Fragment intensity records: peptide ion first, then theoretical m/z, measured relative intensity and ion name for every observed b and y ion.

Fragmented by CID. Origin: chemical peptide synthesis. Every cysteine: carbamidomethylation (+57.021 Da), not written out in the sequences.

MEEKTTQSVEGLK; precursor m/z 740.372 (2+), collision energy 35
m/z 260.197 intensité 5 = y2
m/z 261.090 intensité 12 = b2
m/z 317.218 intensité 15 = y3
m/z 360.665 intensité 1 = b6++
m/z 390.133 intensité 26 = b3
m/z 424.695 intensité 1 = b7++
m/z 431.237 intensité 1 = y8++
m/z 446.261 intensité 20 = y4
m/z 481.761 intensité 3 = y9++
m/z 518.228 intensité 17 = b4
m/z 545.329 intensité 19 = y5
m/z 545.809 intensité 19 = y10++
m/z 582.266 intensité 2 = b10++
m/z 610.330 intensité 71 = y11++
m/z 610.777 intensité 71 = b11++
m/z 619.276 intensité 22 = b5
m/z 632.361 intensité 25 = y6
m/z 667.319 intensité 7 = b12++
m/z 674.851 intensité 13 = y12++
m/z 720.323 intensité 11 = b6
m/z 760.420 intensité 14 = y7
m/z 848.382 intensité 10 = b7
m/z 861.468 intensité 55 = y8
m/z 935.414 intensité 3 = b8
m/z 962.515 intensité 100 = y9
m/z 1034.482 intensité 5 = b9
m/z 1090.610 intensité 13 = y10
m/z 1163.525 intensité 14 = b10
m/z 1219.653 intensité 11 = y11
m/z 1220.546 intensité 8 = b11
m/z 1333.630 intensité 16 = b12

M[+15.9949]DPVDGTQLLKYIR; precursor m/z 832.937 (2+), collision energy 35
m/z 263.070 intensité 1 = b2
m/z 288.203 intensité 1 = y2
m/z 360.122 intensité 1 = b3
m/z 451.266 intensité 7 = y3
m/z 459.191 intensité 2 = b4
m/z 467.298 intensité 1 = y7++
m/z 517.821 intensité 1 = y8++
m/z 546.332 intensité 3 = y9++
m/z 574.218 intensité 10 = b5
m/z 579.361 intensité 8 = y4
m/z 603.846 intensité 3 = y10++
m/z 607.808 intensité 1 = b11++
m/z 631.239 intensité 1 = b6
m/z 653.380 intensité 1 = y11++
m/z 689.340 intensité 2 = b12++
m/z 692.445 intensité 10 = y5
m/z 701.906 intensité 100 = y12++
m/z 759.420 intensité 3 = y13++
m/z 805.529 intensité 26 = y6
m/z 860.345 intensité 1 = b8
m/z 933.588 intensité 2 = y7
m/z 973.430 intensité 1 = b9
m/z 1034.636 intensité 2 = y8
m/z 1086.514 intensité 2 = b10
m/z 1091.657 intensité 22 = y9
m/z 1206.684 intensité 5 = y10
m/z 1214.609 intensité 1 = b11
m/z 1305.753 intensité 1 = y11
m/z 1377.672 intensité 1 = b12
m/z 1402.805 intensité 2 = y12
m/z 1490.756 intensité 2 = b13
m/z 1517.832 intensité 1 = y13

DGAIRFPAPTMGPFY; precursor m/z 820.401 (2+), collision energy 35
m/z 244.093 intensité 4 = b3
m/z 329.150 intensité 7 = y2
m/z 357.177 intensité 4 = b4
m/z 379.203 intensité 1 = b7++
m/z 426.202 intensité 21 = y3
m/z 463.248 intensité 1 = b9++
m/z 483.224 intensité 38 = y4
m/z 513.278 intensité 35 = b5
m/z 579.292 intensité 1 = b11++
m/z 607.803 intensité 5 = b12++
m/z 614.264 intensité 27 = y5
m/z 642.316 intensité 6 = y11++
m/z 656.329 intensité 8 = b13++
m/z 660.346 intensité 55 = b6
m/z 698.858 intensité 17 = y12++
m/z 715.312 intensité 5 = y6
m/z 729.864 intensité 83 = b14++
m/z 734.376 intensité 4 = y13++
m/z 757.399 intensité 8 = b7
m/z 762.887 intensité 3 = y14++
m/z 812.365 intensité 100 = y7
m/z 828.436 intensité 93 = b8
m/z 883.402 intensité 6 = y8
m/z 925.489 intensité 4 = b9
m/z 980.455 intensité 52 = y9
m/z 1026.537 intensité 38 = b10
m/z 1127.523 intensité 42 = y10
m/z 1157.577 intensité 78 = b11
m/z 1214.599 intensité 38 = b12
m/z 1283.624 intensité 30 = y11
m/z 1311.651 intensité 1 = b13
m/z 1396.708 intensité 3 = y12
m/z 1458.720 intensité 1 = b14
m/z 1467.745 intensité 1 = y13

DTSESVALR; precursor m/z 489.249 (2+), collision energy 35
m/z 175.119 intensité 13 = y1
m/z 217.082 intensité 37 = b2
m/z 273.174 intensité 1 = y5++
m/z 288.203 intensité 26 = y2
m/z 304.114 intensité 4 = b3
m/z 337.695 intensité 1 = y6++
m/z 359.240 intensité 83 = y3
m/z 381.211 intensité 19 = y7++
m/z 431.735 intensité 5 = y8++
m/z 433.157 intensité 17 = b4
m/z 458.309 intensité 50 = y4
m/z 520.189 intensité 10 = b5
m/z 545.341 intensité 75 = y5
m/z 619.257 intensité 14 = b6
m/z 674.383 intensité 29 = y6
m/z 690.294 intensité 12 = b7
m/z 761.415 intensité 100 = y7
m/z 803.378 intensité 12 = b8

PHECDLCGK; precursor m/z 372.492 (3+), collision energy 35
m/z 118.063 intensité 1 = b2++
m/z 147.113 intensité 18 = y1
m/z 182.584 intensité 3 = b3++
m/z 182.586 intensité 3 = y3++
m/z 204.134 intensité 10 = y2
m/z 235.119 intensité 26 = b2
m/z 239.128 intensité 15 = y4++
m/z 262.600 intensité 12 = b4++
m/z 296.642 intensité 3 = y5++
m/z 320.113 intensité 29 = b5++
m/z 364.162 intensité 100 = b3
m/z 364.165 intensité 100 = y3
m/z 376.655 intensité 2 = b6++
m/z 376.657 intensité 2 = y6++
m/z 441.178 intensité 11 = y7++
m/z 456.671 intensité 3 = b7++
m/z 477.249 intensité 26 = y4
m/z 485.181 intensité 23 = b8++
m/z 509.708 intensité 7 = y8++
m/z 524.192 intensité 4 = b4
m/z 592.276 intensité 9 = y5
m/z 639.219 intensité 24 = b5
m/z 752.303 intensité 3 = b6
m/z 752.307 intensité 3 = y6